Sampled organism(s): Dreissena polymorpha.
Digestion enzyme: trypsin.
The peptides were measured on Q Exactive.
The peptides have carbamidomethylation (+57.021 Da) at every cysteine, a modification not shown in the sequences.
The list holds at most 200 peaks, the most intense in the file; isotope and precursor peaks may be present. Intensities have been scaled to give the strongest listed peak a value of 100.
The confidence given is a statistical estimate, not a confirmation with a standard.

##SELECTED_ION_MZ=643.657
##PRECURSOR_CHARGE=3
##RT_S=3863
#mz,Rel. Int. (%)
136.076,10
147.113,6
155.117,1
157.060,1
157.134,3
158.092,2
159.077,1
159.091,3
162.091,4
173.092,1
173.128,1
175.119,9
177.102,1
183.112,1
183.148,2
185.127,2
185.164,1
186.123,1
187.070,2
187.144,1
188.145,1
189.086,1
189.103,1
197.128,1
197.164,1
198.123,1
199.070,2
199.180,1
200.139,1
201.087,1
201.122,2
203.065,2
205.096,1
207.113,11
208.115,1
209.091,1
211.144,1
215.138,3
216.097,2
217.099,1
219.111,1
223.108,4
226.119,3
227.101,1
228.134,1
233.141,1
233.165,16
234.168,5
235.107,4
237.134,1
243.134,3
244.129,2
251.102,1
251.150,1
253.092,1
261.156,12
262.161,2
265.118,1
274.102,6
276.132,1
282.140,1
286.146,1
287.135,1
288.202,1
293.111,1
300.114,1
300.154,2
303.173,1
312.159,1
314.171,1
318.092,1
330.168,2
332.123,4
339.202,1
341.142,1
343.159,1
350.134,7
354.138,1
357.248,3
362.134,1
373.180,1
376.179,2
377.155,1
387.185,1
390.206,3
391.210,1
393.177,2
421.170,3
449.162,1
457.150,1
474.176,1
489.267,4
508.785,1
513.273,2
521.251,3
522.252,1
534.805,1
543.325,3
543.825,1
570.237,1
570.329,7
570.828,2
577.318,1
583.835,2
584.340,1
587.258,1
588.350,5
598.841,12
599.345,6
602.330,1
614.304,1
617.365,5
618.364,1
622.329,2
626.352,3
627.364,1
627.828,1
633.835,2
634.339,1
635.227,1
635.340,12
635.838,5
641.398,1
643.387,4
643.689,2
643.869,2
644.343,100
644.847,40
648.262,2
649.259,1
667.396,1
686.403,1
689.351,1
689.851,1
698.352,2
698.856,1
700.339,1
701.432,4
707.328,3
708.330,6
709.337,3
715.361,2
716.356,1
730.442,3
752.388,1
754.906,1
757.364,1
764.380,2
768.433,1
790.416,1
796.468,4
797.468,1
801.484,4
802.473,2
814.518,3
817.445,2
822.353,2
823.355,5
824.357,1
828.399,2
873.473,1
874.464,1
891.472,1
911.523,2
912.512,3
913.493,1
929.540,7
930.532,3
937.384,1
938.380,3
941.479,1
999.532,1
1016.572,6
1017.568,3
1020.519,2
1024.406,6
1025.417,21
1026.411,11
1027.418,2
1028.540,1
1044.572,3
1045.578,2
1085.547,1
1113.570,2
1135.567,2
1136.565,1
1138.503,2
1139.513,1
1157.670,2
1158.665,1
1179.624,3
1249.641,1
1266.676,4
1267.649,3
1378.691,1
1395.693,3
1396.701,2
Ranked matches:
- FSDAIESYSQALKLDNK (confident)
Mods: none
Elemental formula: C85H133N21O30
Calculated mass: 1927.9527 Da
Intensity explained: 24%
Bonds covered: 15 of 16
Organism: Dreissena polymorpha
Peak annotations: 261.16 is y2 | 207.11 is a2 | 136.08 is Y immonium | 350.13 is b3 | 929.54 is y8 | 147.11 is y1 | 274.10 is internal SDA | 1016.57 is y9 | 617.37 is y5 | 489.27 is y4 | 801.48 is y7 | 332.12 is b3-H2O | 1266.68 is y11 | 235.11 is b2 | 1017.57 is y9 iso1 | 1395.69 is y12 | 730.44 is y6 | 421.17 is b4 | 912.51 is y8-NH3 | 1179.62 is y10 | 633.84 is y11(2+) | 698.35 is y12(2+) | 244.13 is y2-NH3 | 376.18 is y3 | 300.15 is internal DAI | 330.17 is internal IES | 1396.70 is y12 iso1 | 393.18 is a4 | 911.52 is y8-H2O | 262.16 is y2 iso1 | 634.34 is y11(2+) iso1 | 618.36 is y5 iso1 | 287.14 is internal SQA | 314.17 is internal AIE | 1378.69 is y12-NH3 | 689.35 is y12-H2O(2+) | 698.86 is y12(2+) iso1 | 754.91 is y13(2+) | 387.19 is internal SDAI | 1249.64 is y11-NH3 | 508.79 is y9(2+) | 689.85 is y12-H2O(2+) iso1 | 790.42 is y14(2+) | 999.53 is y9-NH3 | 343.16 is internal LDN | 208.12 is a2 iso1